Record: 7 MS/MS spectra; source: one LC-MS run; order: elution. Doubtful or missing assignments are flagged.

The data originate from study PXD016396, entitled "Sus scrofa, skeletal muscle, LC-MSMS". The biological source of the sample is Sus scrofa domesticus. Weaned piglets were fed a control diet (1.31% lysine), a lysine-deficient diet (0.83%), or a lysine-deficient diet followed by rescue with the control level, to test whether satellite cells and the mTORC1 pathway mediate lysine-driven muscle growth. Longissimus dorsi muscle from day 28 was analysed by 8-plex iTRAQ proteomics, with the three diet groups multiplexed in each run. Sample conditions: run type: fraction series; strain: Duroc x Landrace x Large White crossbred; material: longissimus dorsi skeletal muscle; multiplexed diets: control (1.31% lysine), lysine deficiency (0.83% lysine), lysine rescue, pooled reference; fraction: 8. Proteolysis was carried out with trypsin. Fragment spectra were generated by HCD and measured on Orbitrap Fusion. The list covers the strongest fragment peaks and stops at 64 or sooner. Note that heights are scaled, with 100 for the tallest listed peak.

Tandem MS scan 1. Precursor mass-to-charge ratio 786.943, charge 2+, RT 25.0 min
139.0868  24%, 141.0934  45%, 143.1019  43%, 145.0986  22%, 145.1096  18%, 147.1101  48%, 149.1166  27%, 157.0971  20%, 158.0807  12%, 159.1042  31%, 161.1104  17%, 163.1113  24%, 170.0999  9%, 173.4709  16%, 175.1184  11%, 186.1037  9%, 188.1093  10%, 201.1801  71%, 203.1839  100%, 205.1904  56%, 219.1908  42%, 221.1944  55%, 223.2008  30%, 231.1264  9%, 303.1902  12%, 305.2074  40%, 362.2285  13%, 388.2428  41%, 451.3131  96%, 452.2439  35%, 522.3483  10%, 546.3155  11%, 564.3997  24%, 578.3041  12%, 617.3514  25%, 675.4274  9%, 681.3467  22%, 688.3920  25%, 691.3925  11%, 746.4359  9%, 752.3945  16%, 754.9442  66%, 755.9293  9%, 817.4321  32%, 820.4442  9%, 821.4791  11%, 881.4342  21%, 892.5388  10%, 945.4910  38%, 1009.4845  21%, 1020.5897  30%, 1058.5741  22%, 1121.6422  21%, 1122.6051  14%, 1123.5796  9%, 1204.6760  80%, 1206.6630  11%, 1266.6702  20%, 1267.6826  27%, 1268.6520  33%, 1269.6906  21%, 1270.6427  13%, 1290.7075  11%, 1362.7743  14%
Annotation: 451.3131 is y1 | 564.3997 is y2 | 892.5388 is y5 | 1020.5897 is y7 | 1121.6422 is y8 | 452.2439 is b1 | 681.3467 is b4 | 752.3945 is b5 | 881.4342 is b6 | 1009.4845 is b7 | 675.4274 is y3-NH3 | 546.3155 is b3-CH4SO | 617.3514 is b4-CH4SO | 688.3920 is b5-CH4SO | 817.4321 is b6-CH4SO | 945.4910 is b7-CH4SO | 1058.5741 is b8-CH4SO | 754.9442 is prec-CH4SO^2
Match: (+304.21)-M(+15.99)TGAAEQIK(+304.21)
How sure: high, 99%
Modifications: an iTRAQ 8-plex tag on the N-terminus, oxidation on M1 and an iTRAQ 8-plex tag on K9 | Molecular formula: C53[13C]14H117N17[15N]2O21S | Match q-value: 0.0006

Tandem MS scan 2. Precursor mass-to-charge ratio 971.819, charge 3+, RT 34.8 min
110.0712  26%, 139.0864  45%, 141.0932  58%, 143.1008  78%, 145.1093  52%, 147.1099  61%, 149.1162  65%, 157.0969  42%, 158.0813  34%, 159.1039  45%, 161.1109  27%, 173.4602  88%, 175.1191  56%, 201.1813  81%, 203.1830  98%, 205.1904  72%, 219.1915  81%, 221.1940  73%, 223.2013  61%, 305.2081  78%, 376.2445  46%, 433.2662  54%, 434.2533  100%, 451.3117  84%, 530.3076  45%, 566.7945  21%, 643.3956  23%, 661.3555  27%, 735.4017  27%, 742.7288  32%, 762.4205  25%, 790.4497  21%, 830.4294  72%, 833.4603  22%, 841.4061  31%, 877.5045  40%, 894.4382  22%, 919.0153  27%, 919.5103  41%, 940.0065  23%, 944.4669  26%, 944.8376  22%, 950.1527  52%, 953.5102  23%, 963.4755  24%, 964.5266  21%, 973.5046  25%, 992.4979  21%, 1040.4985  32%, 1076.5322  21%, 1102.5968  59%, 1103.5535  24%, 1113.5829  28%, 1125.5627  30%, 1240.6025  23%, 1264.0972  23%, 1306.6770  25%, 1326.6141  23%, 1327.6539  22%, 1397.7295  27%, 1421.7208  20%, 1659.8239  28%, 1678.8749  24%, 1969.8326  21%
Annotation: 175.1191 is y1 | 530.3076 is y5 | 643.3956 is y6 | 877.5045 is y8 | 964.5266 is y9 | 1326.6141 is y12 | 433.2662 is b1 | 894.4382 is b10^2 | 110.0712 is immonium H
Match: (+304.21)-QM(+15.99)EK(+304.21)DETVSDC(+57.02)SPHIANIGR via the M+2 peak
How sure: fairly high, 90%
Modifications: an iTRAQ 8-plex tag on the N-terminus, oxidation on M2, an iTRAQ 8-plex tag on K4 and carbamidomethylation on C11 | Molecular formula: C106[13C]14H199N35[15N]2O42S2 | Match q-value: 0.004

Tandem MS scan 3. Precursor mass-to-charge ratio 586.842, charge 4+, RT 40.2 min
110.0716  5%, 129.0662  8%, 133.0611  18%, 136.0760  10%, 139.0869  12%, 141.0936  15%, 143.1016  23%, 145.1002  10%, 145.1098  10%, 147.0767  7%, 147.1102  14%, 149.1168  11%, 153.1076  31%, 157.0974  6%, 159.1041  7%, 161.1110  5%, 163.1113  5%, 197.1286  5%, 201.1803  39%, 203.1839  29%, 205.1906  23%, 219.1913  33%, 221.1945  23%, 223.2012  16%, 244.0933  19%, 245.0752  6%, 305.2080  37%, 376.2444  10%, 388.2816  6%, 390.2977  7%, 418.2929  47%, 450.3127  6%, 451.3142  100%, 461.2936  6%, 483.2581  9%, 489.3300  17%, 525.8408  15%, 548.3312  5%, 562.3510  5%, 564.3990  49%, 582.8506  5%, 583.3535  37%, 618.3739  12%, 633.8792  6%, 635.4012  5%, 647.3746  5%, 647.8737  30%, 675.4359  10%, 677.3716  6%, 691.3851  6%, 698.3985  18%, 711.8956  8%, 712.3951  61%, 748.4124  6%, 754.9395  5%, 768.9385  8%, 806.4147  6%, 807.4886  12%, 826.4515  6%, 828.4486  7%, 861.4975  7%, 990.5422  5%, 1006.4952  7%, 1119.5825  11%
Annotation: 451.3142 is y1 | 564.3990 is y2 | 807.4886 is y4 | 418.2929 is b1 | 489.3300 is b2 | 618.3739 is b3 | 525.8408 is b4^2 | 583.3535 is b5^2 | 647.8737 is b6^2 | 712.3951 is b7^2 | 768.9385 is b8^2 | 826.4515 is b9^2 | 675.4359 is y3-NH3 | 390.2977 is a1 | 244.0933 is DQ internal | 245.0752 is DE internal | 548.3312 is K(+304.21)D internal | 562.3510 is EK(+304.21) internal | 677.3716 is EK(+304.21)D internal | 748.4124 is AEK(+304.21)D internal | 806.4147 is EK(+304.21)DE internal
Match: (+304.21)-IAEK(+304.21)DEEIDQLK(+304.21) via the M+1 peak
How sure: high, 99%
Modifications: an iTRAQ 8-plex tag on the N-terminus, an iTRAQ 8-plex tag on K4 and an iTRAQ 8-plex tag on K12 | Molecular formula: C82[13C]21H175N24[15N]3O33 | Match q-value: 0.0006

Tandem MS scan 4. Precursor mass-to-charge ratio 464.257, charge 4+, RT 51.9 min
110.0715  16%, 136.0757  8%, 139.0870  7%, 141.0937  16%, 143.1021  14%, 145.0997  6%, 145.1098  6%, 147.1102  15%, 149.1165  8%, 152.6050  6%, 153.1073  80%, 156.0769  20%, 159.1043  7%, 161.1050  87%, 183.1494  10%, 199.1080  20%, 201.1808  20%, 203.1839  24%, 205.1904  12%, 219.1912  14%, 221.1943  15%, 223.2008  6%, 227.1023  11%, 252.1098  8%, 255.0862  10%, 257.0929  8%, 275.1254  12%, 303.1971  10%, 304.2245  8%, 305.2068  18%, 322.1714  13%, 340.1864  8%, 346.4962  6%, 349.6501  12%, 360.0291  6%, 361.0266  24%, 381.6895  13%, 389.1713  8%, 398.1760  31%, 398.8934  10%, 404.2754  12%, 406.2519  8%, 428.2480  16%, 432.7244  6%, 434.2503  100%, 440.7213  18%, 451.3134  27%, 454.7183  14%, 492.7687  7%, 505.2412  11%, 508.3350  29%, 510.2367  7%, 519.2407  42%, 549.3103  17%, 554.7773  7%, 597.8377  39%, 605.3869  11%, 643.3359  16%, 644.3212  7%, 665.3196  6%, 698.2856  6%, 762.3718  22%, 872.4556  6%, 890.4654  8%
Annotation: no ion series assigned
Match: unassigned

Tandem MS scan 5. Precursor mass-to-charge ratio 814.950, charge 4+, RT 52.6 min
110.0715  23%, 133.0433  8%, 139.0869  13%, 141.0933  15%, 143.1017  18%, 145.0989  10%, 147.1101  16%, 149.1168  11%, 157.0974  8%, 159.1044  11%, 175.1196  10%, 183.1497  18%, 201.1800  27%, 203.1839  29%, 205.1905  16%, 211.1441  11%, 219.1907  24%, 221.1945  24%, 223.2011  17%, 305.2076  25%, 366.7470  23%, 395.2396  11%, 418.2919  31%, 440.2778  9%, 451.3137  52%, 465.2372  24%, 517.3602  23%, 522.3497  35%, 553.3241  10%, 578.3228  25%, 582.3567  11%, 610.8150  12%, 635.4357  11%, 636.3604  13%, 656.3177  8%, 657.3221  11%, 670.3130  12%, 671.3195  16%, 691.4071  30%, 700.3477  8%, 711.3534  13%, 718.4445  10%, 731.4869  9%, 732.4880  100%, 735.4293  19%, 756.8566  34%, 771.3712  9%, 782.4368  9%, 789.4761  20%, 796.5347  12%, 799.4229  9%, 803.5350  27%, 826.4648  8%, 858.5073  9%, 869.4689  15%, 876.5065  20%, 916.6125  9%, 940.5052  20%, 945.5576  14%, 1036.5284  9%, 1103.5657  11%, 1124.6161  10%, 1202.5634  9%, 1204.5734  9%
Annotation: 175.1196 is y1 | 553.3241 is y4 | 700.3477 is y5 | 799.4229 is y6 | 465.2372 is b1 | 578.3228 is b2 | 691.4071 is b3 | 826.4648 is b9^2 | 945.5576 is y8-CH4SO | 610.8150 is y10-H2O^2 | 110.0715 is immonium H | 133.0433 is immonium C(cam)
Match: (+304.21)-C(+57.02)IIPNETK(+304.21)SPGVIDNPLVM(+15.99)HQLR via the M+1 peak
How sure: fairly high, 85%
Modifications: an iTRAQ 8-plex tag on the N-terminus, carbamidomethylation on C1, an iTRAQ 8-plex tag on K8 and oxidation on M19 | Molecular formula: C128[13C]14H239N39[15N]2O41S2 | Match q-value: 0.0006

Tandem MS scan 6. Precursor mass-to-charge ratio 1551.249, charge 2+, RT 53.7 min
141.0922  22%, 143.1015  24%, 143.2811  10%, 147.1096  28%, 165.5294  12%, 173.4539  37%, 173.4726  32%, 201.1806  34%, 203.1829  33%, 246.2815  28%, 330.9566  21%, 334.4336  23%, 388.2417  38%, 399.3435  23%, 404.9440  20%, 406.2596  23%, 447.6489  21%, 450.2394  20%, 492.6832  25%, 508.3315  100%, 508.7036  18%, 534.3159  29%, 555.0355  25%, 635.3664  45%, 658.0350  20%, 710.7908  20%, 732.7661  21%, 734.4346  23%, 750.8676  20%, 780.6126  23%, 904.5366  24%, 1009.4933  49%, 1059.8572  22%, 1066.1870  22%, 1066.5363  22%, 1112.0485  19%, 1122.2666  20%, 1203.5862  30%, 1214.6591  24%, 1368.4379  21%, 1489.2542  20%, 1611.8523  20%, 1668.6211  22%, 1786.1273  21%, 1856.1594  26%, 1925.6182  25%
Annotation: 508.3315 is y2 | 1066.5363 is y6 | 1203.5862 is y7 | 406.2596 is b1 | 534.3159 is b2 | 635.3664 is b3 | 734.4346 is b4 | 1009.4933 is b6
Match: (+304.21)-TQTVC(+57.02)DFTN(+0.98)GELVQHQEWDGK(+304.21)
How sure: medium, 65%
Not ruled out: (+304.21)-TQTVC(+57.02)DFTNGELVQ(+0.98)HQEWDGK(+304.21) - very low, 10%; (+304.21)-TQTVC(+57.02)DFTNGELVQHQEWDGK(+304.21) via the M+1 peak - very low, 10%
The extra dalton could be deamidation or an isotope peak.

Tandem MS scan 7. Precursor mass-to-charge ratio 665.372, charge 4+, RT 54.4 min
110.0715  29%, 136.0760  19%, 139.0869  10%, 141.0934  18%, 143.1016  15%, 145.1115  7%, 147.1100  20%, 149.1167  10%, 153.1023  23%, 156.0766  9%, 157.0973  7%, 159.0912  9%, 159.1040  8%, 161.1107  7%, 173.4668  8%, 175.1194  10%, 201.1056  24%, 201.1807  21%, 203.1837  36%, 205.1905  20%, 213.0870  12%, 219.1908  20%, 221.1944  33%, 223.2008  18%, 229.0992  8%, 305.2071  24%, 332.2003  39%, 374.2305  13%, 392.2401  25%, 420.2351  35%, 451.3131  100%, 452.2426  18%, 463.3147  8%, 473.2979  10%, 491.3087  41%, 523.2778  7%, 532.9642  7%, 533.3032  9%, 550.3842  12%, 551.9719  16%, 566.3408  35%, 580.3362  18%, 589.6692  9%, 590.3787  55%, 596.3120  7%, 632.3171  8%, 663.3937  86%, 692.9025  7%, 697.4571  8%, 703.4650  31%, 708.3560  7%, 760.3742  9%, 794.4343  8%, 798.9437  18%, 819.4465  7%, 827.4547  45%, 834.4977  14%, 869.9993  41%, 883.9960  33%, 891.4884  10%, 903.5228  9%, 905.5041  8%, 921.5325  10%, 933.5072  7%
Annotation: 451.3131 is y1 | 566.3408 is y2 | 663.3937 is y3 | 332.2003 is y3^2 | 794.4343 is y4 | 891.4884 is y5 | 392.2401 is b1 | 491.3087 is b2 | 590.3787 is b3 | 703.4650 is b4 | 834.4977 is b5 | 921.5325 is b6 | 692.9025 is b10^2 | 798.9437 is b12^2 | 532.9642 is b12^3 | 827.4547 is b13^2 | 551.9719 is b13^3 | 883.9960 is b14^2 | 589.6692 is b14^3 | 473.2979 is b2-H2O | 903.5228 is b6-H2O | 463.3147 is a2 | 201.1056 is PM-CO internal | 213.0870 is PD internal | 229.0992 is PM internal | 110.0715 is immonium H | 533.3032 is b12^3 iso1
Match: (+304.21)-SVVLMSHLGRPDGIPMPDK(+304.21) via the M+1 peak
How sure: high, 99%
Modifications: an iTRAQ 8-plex tag on the N-terminus and an iTRAQ 8-plex tag on K19 | Molecular formula: C103[13C]14H197N31[15N]2O32S2 | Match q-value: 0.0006